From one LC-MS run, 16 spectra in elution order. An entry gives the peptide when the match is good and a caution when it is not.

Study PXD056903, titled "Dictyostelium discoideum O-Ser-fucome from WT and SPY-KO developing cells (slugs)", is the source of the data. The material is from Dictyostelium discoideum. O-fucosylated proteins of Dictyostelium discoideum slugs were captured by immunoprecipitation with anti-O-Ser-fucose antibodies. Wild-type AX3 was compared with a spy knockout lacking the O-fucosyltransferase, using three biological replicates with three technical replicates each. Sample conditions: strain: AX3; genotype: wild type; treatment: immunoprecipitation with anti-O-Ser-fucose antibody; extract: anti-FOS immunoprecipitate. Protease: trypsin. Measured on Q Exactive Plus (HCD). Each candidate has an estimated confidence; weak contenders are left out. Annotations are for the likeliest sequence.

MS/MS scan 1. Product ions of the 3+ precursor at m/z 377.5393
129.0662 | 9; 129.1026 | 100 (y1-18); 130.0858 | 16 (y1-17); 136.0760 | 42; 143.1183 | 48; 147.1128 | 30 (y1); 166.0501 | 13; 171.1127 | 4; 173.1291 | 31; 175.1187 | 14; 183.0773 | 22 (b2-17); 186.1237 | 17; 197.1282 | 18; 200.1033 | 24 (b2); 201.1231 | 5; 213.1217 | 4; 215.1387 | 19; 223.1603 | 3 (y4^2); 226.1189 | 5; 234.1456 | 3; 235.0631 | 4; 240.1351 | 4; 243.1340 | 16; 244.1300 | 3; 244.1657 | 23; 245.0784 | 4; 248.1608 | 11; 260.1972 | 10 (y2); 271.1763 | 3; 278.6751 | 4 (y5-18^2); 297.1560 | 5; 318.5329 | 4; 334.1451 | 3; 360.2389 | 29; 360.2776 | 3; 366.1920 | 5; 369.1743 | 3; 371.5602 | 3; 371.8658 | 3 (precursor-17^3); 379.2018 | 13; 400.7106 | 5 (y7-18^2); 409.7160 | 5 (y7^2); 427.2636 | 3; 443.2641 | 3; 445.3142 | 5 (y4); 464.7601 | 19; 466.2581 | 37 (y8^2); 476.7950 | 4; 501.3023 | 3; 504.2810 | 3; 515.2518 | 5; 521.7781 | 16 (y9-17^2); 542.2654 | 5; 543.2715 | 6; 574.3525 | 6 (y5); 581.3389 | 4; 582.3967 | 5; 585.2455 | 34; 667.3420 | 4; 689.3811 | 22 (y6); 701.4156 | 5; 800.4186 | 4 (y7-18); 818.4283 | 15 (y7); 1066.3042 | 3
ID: AQIEDEGKIK, probability 99%
Chemical formula: C48H83N13O18
Theoretical neutral mass: 1129.5979 Da
Mass error: -1.6 ppm
Explained intensity: 41%
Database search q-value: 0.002
Protein match: Myosin-2 heavy chain (mhcA, P08799)
Location: 1881-1890

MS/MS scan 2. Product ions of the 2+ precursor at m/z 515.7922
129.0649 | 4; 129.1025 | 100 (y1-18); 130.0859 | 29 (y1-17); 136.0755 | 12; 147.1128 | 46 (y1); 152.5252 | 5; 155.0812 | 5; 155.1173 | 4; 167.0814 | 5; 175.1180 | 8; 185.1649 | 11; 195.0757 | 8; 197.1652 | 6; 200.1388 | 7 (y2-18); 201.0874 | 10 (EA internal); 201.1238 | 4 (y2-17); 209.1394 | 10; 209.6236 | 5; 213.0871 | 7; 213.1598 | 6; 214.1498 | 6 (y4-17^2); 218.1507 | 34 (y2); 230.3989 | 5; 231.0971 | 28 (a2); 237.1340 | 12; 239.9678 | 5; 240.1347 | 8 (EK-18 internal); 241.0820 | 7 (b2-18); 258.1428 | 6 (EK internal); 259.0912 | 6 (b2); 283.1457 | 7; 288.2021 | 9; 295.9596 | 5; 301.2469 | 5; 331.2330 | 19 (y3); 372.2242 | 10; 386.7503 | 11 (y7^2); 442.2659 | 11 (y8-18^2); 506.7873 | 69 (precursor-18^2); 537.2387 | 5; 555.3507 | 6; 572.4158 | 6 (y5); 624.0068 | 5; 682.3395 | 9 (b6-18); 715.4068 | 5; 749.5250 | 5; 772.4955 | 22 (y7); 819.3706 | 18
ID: EEAEKIIAK, probability 85%
Chemical formula: C45H79N11O16
Theoretical neutral mass: 1029.5706 Da
Mass error: -0.8 ppm
Explained intensity: 69%
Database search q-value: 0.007
Protein match: Uncharacterized protein (DDB_G0274407, Q86KA1)
Location: 163-171

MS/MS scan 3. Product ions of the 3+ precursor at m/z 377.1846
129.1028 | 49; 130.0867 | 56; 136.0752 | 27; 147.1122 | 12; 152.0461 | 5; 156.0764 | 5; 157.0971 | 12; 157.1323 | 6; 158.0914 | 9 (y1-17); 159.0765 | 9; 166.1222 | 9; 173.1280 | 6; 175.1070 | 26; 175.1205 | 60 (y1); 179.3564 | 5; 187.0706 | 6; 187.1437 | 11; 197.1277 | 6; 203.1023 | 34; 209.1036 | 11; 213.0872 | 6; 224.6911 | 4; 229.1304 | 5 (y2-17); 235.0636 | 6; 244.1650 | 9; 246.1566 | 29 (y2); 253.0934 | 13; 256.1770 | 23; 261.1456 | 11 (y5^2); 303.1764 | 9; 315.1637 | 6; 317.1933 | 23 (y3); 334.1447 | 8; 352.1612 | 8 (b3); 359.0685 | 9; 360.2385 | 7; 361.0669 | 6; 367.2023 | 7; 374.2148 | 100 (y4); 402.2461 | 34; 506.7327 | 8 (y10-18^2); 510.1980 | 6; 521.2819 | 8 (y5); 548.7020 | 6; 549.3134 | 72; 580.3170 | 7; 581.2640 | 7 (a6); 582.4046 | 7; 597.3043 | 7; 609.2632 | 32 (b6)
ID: VDHAGEFGAAR, probability 95%
Chemical formula: C48H72N16O16
Theoretical neutral mass: 1128.5312 Da
Mass error: +0.7 ppm
Explained intensity: 35%
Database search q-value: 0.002
Protein match: NADPH-dependent 3-demethoxyubiquinone 3-hydroxylase, mitochondrial (coq7, Q54VB3)
Location: 56-66

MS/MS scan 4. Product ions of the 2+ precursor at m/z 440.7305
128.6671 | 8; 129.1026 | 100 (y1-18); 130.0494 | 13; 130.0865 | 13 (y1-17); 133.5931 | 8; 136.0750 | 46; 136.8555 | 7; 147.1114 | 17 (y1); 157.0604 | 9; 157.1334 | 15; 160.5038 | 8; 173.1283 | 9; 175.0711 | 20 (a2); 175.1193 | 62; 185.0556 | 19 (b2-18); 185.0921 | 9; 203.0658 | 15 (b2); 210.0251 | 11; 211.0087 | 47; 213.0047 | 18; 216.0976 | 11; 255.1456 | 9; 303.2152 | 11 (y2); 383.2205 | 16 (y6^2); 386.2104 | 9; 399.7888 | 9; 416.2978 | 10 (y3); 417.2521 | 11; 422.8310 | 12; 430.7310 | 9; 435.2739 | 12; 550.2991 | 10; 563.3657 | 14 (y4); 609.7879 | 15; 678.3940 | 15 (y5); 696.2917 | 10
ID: DSDFIRK, probability 98%
Chemical formula: C38H61N11O13
Theoretical neutral mass: 879.4450 Da
Mass error: +1.6 ppm
Explained intensity: 39%
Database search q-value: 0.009
Protein match: B box-type domain-containing protein (DDB_G0283255, Q54RD1)
Location: 482-488

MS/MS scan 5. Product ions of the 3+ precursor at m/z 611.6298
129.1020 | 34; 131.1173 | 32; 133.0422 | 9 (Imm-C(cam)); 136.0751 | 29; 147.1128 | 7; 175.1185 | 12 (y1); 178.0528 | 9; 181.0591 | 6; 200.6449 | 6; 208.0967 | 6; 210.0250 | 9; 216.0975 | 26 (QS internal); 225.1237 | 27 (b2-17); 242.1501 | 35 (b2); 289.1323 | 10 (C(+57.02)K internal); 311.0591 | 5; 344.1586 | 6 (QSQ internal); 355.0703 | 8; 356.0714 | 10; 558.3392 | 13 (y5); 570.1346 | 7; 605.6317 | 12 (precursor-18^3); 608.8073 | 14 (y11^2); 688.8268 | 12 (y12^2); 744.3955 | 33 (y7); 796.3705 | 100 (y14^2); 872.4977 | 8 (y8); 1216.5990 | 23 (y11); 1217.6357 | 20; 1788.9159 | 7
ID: LQSQC(+57.02)PSC(+57.02)KGEGNVIR, probability 90%
Chemical formula: C73H125N25O26S2
Theoretical neutral mass: 1831.8669 Da
Mass error: +0.4 ppm
Explained intensity: 63%
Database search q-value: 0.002
Protein match: Heat shock protein (ddj1, Q54VQ1)
Location: 180-195

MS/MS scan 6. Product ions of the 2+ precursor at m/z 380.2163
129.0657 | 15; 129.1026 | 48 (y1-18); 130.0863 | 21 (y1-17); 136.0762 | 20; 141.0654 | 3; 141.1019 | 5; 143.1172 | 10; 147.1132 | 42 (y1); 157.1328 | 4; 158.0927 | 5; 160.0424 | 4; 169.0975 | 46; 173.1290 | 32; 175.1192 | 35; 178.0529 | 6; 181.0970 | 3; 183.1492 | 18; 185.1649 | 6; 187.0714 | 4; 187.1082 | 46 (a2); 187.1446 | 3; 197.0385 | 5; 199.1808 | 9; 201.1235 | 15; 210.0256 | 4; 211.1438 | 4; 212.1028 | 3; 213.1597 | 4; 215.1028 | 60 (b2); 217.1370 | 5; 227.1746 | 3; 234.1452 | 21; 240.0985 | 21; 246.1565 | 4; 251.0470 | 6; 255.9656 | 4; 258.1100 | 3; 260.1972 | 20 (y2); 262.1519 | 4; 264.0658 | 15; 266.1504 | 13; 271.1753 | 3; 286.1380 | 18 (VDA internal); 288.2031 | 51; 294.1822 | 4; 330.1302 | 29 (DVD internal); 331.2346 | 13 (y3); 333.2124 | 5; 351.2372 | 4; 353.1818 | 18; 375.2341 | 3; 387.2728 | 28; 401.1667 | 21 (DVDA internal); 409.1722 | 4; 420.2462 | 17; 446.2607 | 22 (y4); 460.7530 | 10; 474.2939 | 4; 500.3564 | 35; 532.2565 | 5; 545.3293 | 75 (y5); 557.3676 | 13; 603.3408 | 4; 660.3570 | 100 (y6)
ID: VDVDALK, probability 98%
Chemical formula: C33H58N8O12
Theoretical neutral mass: 758.4174 Da
Mass error: +0.8 ppm
Explained intensity: 47%
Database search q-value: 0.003
Protein match: Putative thioredoxin-5 (trxE, Q54KN7)
Location: 57-63

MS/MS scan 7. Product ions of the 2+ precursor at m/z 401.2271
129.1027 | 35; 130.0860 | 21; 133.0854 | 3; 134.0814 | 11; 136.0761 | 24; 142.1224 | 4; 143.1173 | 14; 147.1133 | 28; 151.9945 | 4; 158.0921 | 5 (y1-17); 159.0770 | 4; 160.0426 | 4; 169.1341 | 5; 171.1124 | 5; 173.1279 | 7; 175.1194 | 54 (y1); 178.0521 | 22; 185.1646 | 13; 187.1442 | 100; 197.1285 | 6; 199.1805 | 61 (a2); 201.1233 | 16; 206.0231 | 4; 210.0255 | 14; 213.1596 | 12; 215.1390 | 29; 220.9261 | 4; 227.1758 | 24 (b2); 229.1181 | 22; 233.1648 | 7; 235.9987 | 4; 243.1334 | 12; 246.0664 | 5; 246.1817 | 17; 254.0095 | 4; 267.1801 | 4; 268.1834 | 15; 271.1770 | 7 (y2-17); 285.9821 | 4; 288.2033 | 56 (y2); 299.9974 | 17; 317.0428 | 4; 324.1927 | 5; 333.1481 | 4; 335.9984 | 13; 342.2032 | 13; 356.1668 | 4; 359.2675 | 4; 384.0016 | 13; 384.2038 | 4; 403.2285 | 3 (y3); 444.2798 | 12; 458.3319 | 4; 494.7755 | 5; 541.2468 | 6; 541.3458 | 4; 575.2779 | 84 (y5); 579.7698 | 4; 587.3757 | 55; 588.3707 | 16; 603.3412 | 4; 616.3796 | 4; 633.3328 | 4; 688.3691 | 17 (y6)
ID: LLGDDIR, probability 65%

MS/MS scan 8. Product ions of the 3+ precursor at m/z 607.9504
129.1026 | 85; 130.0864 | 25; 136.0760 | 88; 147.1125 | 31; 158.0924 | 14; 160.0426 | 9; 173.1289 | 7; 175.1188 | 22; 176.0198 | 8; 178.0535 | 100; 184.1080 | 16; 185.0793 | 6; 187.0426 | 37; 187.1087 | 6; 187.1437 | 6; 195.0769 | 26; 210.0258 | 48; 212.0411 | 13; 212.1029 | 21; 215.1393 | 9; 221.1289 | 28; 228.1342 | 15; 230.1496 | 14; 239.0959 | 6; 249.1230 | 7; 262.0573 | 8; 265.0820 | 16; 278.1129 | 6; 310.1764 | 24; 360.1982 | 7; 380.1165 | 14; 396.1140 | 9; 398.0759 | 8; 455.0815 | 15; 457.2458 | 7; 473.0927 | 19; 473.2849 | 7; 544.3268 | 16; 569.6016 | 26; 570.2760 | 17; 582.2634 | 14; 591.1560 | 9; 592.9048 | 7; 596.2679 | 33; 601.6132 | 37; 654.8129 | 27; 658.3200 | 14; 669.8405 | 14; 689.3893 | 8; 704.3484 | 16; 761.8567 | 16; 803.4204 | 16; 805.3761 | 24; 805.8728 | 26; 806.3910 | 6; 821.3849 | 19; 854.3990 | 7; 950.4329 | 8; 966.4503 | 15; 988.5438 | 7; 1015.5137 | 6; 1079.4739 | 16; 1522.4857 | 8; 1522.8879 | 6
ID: unidentified

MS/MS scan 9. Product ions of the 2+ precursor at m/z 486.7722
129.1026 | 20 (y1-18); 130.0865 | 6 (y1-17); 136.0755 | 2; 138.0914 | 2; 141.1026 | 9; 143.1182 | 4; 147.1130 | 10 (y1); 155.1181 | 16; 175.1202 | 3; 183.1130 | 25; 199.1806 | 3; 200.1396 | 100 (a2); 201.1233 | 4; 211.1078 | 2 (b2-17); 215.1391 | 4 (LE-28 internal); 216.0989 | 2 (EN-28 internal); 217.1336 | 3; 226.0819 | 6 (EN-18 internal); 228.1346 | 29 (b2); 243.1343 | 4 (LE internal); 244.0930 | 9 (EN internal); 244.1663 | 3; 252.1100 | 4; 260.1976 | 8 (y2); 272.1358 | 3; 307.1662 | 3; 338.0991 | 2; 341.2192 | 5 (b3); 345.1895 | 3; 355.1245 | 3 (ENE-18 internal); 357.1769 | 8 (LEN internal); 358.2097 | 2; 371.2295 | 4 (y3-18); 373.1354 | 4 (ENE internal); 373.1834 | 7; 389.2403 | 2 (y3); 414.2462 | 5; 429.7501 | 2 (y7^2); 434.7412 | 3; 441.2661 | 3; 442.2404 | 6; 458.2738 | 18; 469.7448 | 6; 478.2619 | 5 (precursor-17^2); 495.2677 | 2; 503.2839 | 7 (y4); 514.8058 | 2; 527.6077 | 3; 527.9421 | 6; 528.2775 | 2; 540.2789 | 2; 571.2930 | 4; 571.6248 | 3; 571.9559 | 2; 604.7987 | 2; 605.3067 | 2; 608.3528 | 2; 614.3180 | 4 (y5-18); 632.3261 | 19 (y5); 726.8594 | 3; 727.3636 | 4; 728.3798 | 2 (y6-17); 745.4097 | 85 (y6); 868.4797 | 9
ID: NILENELK, probability 99%
Chemical formula: C42H73N11O15
Theoretical neutral mass: 971.5288 Da
Mass error: +1.1 ppm
Explained intensity: 65%
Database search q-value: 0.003

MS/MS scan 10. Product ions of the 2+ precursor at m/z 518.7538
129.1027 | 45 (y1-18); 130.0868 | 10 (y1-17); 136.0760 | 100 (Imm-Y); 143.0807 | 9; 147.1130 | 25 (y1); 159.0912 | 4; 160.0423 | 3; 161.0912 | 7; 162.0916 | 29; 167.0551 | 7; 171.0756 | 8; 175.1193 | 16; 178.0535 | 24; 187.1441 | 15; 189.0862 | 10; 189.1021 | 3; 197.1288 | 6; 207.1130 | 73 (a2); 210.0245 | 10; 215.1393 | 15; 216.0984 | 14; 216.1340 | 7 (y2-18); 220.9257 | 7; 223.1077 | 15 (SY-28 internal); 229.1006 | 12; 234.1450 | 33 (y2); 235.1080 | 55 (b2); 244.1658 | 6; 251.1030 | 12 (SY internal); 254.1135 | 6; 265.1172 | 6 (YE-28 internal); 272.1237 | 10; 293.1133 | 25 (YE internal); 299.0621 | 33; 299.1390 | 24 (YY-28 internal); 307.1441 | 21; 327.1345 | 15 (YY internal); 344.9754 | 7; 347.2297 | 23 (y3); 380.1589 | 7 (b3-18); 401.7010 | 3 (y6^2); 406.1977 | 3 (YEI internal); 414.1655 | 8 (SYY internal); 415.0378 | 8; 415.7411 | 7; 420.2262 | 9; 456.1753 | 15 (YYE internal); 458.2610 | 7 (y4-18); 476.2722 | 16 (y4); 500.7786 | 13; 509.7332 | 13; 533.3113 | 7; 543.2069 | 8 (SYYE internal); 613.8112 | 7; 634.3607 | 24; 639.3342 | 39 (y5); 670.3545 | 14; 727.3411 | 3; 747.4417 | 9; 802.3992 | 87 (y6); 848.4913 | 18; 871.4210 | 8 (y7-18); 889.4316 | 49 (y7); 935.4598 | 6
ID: FSYYEISK, probability 99%
Chemical formula: C50H69N9O15
Theoretical neutral mass: 1035.4913 Da
Mass error: +1.7 ppm
Explained intensity: 63%
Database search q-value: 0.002
Protein match: Calcium-binding protein G (cbpG, Q54QT8)
Location: 68-75
Another precursor seems to contribute: STTITLLC(+57.02)K (2+), giving b2 189.09, y2 307.14, y3 420.23, y4 533.31, y5 634.36, y6 747.44, y7 848.49

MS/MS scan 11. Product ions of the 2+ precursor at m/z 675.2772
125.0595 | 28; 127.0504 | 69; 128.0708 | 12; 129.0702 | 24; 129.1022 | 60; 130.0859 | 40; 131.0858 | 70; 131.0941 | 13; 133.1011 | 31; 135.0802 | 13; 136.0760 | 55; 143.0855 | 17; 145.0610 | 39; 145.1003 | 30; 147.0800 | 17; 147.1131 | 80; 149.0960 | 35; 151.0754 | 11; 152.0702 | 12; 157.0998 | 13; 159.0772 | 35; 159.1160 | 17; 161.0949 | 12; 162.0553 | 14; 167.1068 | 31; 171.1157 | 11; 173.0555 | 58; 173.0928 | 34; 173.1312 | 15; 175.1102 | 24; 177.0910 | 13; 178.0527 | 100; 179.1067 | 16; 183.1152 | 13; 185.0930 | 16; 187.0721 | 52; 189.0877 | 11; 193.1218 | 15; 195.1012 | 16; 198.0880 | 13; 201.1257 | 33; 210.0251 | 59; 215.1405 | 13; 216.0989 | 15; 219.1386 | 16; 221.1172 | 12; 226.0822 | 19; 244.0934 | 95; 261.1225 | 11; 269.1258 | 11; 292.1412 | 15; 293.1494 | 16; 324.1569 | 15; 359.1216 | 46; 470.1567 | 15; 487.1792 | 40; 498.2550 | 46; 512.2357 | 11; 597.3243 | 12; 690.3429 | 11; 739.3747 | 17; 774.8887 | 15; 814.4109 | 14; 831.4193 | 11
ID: unknown

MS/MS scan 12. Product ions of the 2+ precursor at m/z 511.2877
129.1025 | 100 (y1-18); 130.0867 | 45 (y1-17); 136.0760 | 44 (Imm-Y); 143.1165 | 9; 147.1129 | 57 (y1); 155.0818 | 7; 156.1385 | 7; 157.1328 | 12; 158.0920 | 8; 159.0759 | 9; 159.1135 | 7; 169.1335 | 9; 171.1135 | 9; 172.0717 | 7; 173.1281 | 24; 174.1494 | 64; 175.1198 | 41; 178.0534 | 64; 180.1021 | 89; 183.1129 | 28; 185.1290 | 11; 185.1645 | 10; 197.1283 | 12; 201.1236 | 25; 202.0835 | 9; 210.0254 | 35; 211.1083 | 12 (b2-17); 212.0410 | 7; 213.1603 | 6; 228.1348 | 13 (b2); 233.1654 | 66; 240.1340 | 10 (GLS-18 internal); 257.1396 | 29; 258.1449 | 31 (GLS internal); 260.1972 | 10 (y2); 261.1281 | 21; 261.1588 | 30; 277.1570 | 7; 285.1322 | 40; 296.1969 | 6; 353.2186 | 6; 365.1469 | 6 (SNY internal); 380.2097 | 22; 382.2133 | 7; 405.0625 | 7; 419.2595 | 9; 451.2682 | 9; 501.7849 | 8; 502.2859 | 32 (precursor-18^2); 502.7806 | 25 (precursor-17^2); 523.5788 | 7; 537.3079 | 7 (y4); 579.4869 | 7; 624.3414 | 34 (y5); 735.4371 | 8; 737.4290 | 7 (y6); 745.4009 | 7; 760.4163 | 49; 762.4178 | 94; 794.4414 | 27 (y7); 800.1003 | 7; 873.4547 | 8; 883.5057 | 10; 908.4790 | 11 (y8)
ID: LNGLSNYIK, probability 98%
Chemical formula: C46H76N12O14
Theoretical neutral mass: 1020.5604 Da
Mass error: +0.4 ppm
Explained intensity: 33%
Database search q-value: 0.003
Protein match: Uncharacterized protein DDB_G0275161 (DDB_G0275161, Q86I43)
Location: 134-142

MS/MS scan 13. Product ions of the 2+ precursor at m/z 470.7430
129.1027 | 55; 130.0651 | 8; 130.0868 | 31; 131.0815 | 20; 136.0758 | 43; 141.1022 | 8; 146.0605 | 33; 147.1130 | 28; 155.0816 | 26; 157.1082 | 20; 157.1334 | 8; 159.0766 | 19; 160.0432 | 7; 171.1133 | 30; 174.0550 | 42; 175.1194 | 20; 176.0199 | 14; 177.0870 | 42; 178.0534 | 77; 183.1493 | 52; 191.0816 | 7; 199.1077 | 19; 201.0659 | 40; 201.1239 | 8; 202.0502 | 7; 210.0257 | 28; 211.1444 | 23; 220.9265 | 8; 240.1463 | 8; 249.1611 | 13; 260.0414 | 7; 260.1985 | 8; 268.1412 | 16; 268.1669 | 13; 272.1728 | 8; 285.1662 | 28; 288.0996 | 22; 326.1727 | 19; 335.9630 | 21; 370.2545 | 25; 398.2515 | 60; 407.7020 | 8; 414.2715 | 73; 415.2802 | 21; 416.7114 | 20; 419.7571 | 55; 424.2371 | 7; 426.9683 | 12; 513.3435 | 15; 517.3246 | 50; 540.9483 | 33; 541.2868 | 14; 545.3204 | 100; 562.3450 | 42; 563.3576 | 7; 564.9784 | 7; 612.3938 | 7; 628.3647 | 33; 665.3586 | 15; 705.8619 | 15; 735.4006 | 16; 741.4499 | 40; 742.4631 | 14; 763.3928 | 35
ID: unassigned

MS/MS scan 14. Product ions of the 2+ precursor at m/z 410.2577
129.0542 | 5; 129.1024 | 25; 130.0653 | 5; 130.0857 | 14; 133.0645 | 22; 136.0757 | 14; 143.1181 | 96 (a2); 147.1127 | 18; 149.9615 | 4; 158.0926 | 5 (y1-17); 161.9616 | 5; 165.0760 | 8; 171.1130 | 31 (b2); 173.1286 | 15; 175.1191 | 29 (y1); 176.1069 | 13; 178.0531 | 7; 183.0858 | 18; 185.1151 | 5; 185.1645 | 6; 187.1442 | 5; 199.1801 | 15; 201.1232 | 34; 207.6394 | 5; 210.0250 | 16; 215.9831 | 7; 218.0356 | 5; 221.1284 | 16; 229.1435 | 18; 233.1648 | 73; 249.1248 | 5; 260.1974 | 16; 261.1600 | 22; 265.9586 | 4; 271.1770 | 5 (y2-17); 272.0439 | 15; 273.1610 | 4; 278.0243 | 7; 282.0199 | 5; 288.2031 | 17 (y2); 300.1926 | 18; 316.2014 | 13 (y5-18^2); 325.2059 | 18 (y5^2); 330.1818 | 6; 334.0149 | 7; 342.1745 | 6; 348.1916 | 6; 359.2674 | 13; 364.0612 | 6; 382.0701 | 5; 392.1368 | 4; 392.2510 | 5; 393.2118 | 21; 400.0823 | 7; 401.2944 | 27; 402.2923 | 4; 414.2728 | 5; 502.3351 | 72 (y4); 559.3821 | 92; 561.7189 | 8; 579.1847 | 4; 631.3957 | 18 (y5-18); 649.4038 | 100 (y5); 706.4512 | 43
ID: GLFTIIR, probability 80%

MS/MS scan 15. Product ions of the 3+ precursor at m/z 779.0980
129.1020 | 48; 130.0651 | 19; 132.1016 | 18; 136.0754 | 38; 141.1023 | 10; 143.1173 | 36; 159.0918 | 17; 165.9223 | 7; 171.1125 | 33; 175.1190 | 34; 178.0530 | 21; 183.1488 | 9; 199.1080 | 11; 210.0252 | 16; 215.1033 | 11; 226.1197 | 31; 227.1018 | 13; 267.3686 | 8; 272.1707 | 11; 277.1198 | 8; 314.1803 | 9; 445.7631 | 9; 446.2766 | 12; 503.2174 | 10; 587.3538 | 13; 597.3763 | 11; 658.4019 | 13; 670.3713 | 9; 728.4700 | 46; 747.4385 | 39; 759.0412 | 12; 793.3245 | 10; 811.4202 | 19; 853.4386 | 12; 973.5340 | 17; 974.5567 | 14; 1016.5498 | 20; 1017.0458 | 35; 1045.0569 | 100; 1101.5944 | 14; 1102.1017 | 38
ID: none found

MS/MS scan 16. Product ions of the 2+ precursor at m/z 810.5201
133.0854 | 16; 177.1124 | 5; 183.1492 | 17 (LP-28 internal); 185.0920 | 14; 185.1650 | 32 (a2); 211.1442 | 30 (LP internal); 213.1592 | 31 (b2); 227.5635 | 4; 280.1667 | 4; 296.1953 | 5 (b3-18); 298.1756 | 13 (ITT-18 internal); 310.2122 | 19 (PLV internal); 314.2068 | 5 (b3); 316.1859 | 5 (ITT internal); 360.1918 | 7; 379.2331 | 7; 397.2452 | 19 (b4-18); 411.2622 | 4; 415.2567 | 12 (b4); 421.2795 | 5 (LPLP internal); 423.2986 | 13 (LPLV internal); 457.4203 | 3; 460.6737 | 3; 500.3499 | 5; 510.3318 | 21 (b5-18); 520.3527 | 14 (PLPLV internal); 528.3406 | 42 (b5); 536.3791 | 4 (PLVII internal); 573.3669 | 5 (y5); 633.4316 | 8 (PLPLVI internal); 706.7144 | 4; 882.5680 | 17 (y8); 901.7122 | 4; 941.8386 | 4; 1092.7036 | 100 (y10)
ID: VITTLPLPLVIIEAK, probability 90%
Chemical formula: C78H138N16O20
Theoretical neutral mass: 1619.0273 Da
Mass error: -1.0 ppm
Explained intensity: 83%
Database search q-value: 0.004
Protein match: Ataxin-2 homolog (atxn2, Q55DE7)
Location: 141-155